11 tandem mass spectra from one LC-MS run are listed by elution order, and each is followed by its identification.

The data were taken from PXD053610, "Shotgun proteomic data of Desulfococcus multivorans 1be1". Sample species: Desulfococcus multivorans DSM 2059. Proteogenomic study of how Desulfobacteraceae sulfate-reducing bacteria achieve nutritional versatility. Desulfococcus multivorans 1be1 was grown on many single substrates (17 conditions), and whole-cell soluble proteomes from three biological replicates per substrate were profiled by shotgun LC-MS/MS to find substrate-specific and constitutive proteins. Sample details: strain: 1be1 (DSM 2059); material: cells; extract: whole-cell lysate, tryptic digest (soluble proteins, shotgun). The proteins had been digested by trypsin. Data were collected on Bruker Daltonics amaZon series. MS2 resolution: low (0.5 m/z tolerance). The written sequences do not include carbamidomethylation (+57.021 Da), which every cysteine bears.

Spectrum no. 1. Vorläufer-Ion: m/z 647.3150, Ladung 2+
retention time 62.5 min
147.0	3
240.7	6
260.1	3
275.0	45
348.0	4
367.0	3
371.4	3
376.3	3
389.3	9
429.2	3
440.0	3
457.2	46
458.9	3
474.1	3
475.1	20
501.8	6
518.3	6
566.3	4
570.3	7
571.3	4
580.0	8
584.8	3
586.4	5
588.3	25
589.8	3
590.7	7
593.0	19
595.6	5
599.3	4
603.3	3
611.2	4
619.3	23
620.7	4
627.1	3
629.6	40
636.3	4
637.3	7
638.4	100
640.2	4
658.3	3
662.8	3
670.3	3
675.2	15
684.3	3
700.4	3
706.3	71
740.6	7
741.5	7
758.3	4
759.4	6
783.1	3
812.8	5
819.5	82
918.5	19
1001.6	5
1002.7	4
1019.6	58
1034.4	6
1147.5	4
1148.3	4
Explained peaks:
147.0 → y1
260.1 → y2
275.0 → b2
389.3 → y3
457.2 → b4-H2O
475.1 → b4
518.3 → y4
570.3 → b5-H2O
588.3 → b5
619.3 → y5
638.4 → parent-H2O++
658.3 → b6-NH3
675.2 → b6
706.3 → y6
758.3 → b7-H2O
759.4 → b7-NH3
819.5 → y7
918.5 → y8
1001.6 → y9-H2O
1019.6 → y9
1034.4 → b9
1147.5 → b10
1148.3 → b10 iso1
Possible sequences:
#1 NCTVLSTEELK | 99%
Cleavages seen: 9 of 10
Species: Desulfococcus multivorans
Residues the ladder does not order: N1-C2

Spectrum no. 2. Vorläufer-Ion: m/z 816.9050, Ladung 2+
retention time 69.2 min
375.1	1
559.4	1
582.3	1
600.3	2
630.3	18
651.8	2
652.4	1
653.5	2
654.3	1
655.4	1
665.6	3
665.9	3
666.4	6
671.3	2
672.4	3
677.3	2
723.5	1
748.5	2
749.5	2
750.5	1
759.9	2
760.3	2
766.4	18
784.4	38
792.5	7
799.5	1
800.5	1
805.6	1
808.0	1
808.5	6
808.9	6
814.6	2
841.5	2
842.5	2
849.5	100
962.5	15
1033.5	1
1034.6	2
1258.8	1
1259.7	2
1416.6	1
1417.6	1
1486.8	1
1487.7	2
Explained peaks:
630.3 → y12++
665.6 → y13++
671.3 → b7
766.4 → b8-H2O or y15++
784.4 → b8
792.5 → y7
841.5 → b9
849.5 → y8
962.5 → y9
Possible sequences:
#1 TSDAPQAIGPYSQAVK | 99%
Cleavages seen: 5 of 15
Species: Desulfococcus multivorans
Residues the ladder does not order: T1-D3, P5-A7, P10-K16

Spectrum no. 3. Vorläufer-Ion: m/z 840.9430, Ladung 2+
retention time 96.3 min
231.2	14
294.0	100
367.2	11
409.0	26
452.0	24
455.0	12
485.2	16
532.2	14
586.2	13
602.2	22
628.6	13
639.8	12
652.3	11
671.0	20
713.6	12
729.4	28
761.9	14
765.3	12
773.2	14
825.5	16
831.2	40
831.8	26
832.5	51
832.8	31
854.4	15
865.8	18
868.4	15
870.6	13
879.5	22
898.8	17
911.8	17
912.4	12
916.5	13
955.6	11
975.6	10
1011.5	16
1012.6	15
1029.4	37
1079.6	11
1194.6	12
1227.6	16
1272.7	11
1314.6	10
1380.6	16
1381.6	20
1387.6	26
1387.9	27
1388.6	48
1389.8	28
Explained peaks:
294.0 → y2
409.0 → y3
639.8 → y11++
652.3 → y5
761.9 → y13++
765.3 → y6
831.8 → parent-H2O++
832.8 → parent-NH3++
916.5 → b9
1011.5 → b10-H2O
1029.4 → b10
1272.7 → b12
1387.6 → b13
Possible sequences:
#1 ASEDTEVALIKDDFK | 90%
Cleavages seen: 6 of 14
Species: Desulfococcus multivorans
Residues the ladder does not order: A1-S2, E3-D4, T5-L9, K11-D12, F14-K15

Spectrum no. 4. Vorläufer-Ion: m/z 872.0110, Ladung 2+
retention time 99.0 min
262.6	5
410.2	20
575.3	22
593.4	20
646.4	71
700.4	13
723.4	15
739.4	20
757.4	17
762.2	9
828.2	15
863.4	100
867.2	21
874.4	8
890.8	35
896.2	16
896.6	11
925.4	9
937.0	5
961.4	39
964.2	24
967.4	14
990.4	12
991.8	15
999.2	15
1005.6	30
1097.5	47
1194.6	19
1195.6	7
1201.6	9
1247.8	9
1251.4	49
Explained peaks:
575.3 → y5
593.4 → b6-NH3
646.4 → y6
863.4 → parent-H2O++
890.8 → y8
1005.6 → y9
1097.5 → b10
1247.8 → y11
Possible sequences:
#1 VIVAINKDEDAPIFAK | 90%
Cleavages seen: 5 of 15
Species: Desulfococcus multivorans
Residues the ladder does not order: V1-I5, N6-K7, E9-D10, P12-K16

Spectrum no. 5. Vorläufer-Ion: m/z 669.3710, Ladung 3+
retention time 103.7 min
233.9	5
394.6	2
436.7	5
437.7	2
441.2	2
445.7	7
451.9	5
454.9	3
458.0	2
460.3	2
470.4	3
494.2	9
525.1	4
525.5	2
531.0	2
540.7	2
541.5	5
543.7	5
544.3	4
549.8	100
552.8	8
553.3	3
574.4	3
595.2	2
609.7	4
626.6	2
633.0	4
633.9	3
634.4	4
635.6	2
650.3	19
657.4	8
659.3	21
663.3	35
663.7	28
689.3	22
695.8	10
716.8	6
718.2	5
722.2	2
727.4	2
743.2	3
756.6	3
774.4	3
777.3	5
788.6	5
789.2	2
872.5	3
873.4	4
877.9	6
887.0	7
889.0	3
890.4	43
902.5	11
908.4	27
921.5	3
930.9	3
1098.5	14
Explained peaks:
451.9 → y9++
460.3 → y4
494.2 → b9-H2O++ or a4
549.8 → y11++
552.8 → b10++
574.4 → y6
650.3 → y13++ or b12-H2O++
659.3 → b12++
663.3 → parent-H2O+++
689.3 → y7
887.0 → b17++
890.4 → b8-H2O
902.5 → y9
908.4 → b8
1098.5 → y11
Possible sequences:
#1 ETYKEGSIPVNVDGGLLSK | 99%
Cleavages seen: 6 of 18
Species: Desulfococcus multivorans
Residues the ladder does not order: E1-I8, P9-V10, N11-V12, S18-K19

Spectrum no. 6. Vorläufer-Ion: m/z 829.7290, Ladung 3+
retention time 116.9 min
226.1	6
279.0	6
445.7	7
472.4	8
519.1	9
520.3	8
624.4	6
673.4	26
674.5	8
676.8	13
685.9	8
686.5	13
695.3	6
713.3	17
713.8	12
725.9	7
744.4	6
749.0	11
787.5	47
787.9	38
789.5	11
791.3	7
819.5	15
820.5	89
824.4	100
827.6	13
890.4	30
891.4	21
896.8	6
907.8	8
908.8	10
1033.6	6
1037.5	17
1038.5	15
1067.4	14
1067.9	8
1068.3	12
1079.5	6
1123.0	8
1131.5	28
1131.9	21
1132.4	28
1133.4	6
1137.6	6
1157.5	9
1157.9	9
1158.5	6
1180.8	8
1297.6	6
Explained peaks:
226.1 → b2
445.7 → y7++
519.1 → y8++
673.4 → y5
674.5 → y5 iso1
685.9 → y11++
725.9 → b12++
787.5 → y19+++
890.4 → y7
891.4 → y7 iso1
907.8 → b15++
1037.5 → y8
1067.4 → y17++
1079.5 → b18-H2O++
1131.5 → y18++
1157.5 → b19++
Possible sequences:
#1 KPEELNQYDAYVFGCPTYHR | 90%
Cleavages seen: 8 of 19
Species: Desulfococcus multivorans
Residues the ladder does not order: E4-D9, A10-V12, G14-C15, P16-H19

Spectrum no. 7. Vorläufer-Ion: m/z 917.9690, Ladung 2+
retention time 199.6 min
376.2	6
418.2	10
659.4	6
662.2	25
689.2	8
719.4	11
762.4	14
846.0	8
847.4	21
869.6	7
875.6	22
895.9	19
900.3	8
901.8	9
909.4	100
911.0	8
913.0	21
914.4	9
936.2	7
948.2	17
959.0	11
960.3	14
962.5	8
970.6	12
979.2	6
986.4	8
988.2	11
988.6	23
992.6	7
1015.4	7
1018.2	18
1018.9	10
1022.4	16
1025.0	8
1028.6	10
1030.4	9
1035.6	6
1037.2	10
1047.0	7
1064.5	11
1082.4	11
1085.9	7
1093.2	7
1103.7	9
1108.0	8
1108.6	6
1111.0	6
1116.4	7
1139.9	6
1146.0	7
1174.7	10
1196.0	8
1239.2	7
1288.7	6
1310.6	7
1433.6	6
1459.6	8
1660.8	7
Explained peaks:
418.2 → y3
762.4 → b6
847.4 → y7
875.6 → b7
909.4 → parent-H2O++
960.3 → y8
970.6 → b8-H2O
988.6 → b8
1103.7 → b9
1174.7 → b10
1288.7 → b11
1660.8 → b14
Possible sequences:
#1 CFIVELLLDANEENR | 99%
Cleavages seen: 8 of 14
Species: Desulfococcus multivorans
Residues the ladder does not order: C1-L6, E13-N14

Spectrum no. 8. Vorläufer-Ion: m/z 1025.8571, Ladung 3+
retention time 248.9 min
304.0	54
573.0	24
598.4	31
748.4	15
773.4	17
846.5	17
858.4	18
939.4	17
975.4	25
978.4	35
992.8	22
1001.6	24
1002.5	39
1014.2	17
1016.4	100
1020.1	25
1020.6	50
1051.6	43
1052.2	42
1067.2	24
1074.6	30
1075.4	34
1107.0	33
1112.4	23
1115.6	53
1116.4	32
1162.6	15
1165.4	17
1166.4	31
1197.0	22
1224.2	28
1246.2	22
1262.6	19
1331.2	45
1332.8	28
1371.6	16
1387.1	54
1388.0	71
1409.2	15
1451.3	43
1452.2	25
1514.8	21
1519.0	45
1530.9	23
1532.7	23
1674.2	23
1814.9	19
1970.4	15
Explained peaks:
304.0 → y2
773.4 → y14++
846.5 → b9
858.4 → y7
975.4 → b10
992.8 → y18-H2O++ or y18-NH3++
1001.6 → y18++
1020.1 → parent-H2O+++
1074.6 → b11
1115.6 → y20++
1166.4 → b23++
1262.6 → y11
1332.8 → y24++
1387.1 → b27++
1409.2 → y26-NH3++ or y26-H2O++
1451.3 → b28++
1530.9 → b15
Possible sequences:
#1 GIAAVSMESEVPVIFGILTTDSIEQAIER | 90%
Cleavages seen: 10 of 28
Species: Desulfococcus multivorans
Residues the ladder does not order: G1-V5, S6-S9, P12-F15, G16-L18, T19-S22, E24-I27

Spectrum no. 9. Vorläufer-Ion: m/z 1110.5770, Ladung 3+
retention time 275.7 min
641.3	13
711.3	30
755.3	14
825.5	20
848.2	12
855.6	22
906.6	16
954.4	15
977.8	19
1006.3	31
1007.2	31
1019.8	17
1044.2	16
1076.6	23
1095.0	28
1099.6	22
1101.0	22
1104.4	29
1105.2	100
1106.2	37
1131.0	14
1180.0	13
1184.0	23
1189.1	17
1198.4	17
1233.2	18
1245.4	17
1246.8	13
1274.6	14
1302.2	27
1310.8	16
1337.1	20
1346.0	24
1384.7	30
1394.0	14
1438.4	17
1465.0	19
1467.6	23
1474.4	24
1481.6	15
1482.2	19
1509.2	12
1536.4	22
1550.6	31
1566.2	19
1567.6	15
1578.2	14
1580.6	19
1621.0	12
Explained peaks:
711.3 → y7
855.6 → y16++ or y24+++
1006.3 → y28+++
1019.8 → y19++
1044.2 → y29+++
1095.0 → b20-H2O++
1184.0 → y22++
1233.2 → y23++
1346.0 → b25++
1481.6 → b28++
1509.2 → y28++
1578.2 → b30++
1621.0 → b15
Possible sequences:
#1 SIISYDSVVQSILNTAEKEEADLIAIASHGR | 90%
Cleavages seen: 10 of 30
Species: Desulfococcus multivorans
Residues the ladder does not order: S1-I2, S4-V8, Q10-I12, L13-T15, A16-I24, I26-S28, H29-G30

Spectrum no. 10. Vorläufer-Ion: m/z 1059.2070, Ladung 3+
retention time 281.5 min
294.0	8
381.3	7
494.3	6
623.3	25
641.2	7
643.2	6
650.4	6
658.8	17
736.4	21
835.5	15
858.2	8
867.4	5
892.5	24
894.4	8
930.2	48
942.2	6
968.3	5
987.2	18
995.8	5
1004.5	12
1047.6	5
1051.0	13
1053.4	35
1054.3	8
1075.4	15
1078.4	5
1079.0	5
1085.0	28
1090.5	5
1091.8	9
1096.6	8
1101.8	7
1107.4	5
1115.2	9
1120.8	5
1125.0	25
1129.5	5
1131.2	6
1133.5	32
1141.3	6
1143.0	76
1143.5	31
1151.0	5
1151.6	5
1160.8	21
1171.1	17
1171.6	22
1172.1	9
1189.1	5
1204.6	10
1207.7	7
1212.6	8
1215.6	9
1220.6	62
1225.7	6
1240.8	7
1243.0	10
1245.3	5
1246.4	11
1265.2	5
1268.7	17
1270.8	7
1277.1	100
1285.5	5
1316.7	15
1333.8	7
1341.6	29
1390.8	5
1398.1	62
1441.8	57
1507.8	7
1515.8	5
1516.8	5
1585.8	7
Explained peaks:
381.3 → y3
494.3 → y4
623.3 → y5
658.8 → b11++
736.4 → y6
835.5 → y7
858.2 → b15++
892.5 → y8
930.2 → y17++
987.2 → y18++
1051.0 → y19++
1053.4 → parent-H2O+++
1075.4 → b9
1125.0 → y20++
1133.5 → b20-H2O++
1143.0 → b20++
1171.6 → b21++
1189.1 → y21++
1215.6 → y11-H2O
1220.6 → b22++
1277.1 → b23++
1316.7 → b11
1341.6 → b24++
1398.1 → b25++
1441.8 → b26++
Possible sequences:
#1 AKNEENIEFQIPSDVVEDLLGVLELSFK | 99%
Cleavages seen: 13 of 27
Species: Desulfococcus multivorans
Residues the ladder does not order: A1-I7, P12-V15, V16-L20, F27-K28

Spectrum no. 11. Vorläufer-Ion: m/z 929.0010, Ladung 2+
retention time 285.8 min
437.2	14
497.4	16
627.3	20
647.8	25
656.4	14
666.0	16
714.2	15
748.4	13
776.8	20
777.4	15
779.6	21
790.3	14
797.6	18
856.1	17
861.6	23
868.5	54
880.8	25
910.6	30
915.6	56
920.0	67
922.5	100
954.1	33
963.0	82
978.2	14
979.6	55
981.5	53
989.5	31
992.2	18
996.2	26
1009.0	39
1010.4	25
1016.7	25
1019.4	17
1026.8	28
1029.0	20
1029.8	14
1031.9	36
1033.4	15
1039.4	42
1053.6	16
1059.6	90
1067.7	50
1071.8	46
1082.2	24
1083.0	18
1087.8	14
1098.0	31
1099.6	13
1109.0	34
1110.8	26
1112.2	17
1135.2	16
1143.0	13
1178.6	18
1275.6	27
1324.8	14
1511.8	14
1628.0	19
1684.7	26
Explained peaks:
627.3 → b8
656.4 → a9
779.6 → b10-H2O
790.3 → y7
797.6 → b10
861.6 → y8
868.5 → b11
920.0 → parent-H2O++
989.5 → y9
1067.7 → b13
Possible sequences:
#1 LSAAAGGVGLAQACLDAAIK | 90%
Cleavages seen: 5 of 19
Species: Desulfococcus multivorans
Residues the ladder does not order: L1-V8, G9-L10, C14-K20